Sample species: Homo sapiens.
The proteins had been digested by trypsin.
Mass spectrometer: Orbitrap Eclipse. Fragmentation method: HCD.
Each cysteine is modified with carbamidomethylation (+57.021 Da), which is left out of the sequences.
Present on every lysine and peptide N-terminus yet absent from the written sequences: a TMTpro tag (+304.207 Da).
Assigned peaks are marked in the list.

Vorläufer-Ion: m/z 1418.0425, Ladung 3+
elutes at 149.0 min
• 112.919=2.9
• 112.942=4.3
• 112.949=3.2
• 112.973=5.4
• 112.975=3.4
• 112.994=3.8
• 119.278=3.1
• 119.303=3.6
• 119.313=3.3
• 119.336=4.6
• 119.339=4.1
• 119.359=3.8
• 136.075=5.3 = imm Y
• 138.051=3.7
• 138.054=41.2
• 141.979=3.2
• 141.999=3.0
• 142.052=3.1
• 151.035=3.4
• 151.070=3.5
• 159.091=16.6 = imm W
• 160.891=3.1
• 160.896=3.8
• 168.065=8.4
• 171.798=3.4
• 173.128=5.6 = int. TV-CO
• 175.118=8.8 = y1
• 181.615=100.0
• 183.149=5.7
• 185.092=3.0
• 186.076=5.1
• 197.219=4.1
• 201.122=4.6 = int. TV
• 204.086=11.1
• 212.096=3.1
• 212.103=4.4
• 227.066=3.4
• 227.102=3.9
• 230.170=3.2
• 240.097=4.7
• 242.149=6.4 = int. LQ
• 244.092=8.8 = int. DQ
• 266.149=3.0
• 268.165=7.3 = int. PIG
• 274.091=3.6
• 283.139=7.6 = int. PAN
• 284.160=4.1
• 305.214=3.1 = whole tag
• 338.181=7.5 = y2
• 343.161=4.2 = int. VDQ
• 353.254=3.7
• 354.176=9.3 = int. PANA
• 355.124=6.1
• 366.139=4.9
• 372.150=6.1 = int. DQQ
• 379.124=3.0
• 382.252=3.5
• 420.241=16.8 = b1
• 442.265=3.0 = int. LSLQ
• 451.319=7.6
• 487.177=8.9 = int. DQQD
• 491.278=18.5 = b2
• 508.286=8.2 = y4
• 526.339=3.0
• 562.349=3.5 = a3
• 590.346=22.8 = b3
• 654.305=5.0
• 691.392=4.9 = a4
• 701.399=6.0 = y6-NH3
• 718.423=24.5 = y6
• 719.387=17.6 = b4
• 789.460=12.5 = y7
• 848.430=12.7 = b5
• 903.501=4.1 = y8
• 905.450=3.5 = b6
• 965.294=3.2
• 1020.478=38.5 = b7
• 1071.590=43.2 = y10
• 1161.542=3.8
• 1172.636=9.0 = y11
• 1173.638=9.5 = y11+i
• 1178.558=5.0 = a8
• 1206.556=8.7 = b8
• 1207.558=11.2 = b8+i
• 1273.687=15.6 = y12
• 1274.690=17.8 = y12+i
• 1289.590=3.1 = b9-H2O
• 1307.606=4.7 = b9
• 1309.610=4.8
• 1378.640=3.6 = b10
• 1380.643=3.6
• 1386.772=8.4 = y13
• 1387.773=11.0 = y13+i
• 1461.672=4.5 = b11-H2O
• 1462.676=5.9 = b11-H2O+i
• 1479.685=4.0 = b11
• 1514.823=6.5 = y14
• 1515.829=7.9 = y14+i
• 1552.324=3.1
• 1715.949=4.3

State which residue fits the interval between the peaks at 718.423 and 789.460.
The separation is 71.037, consistent with alanine (A) at residue mass 71.037.

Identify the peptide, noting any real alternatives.
DAVEEGDWTATVVDQQDCTLSLQLTTPANAPIGLYR (99%)

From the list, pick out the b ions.
b1, b2, b3, b4, b5, b6, b7, b8, b9, b10 and b11.

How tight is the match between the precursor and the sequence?
m/z (calc) = 1418.0395; error = +2.1 ppm.

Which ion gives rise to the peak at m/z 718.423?
Assignment for m/z 718.423: y6, i.e. the last 6 residues (PIGLYR), charge 1+.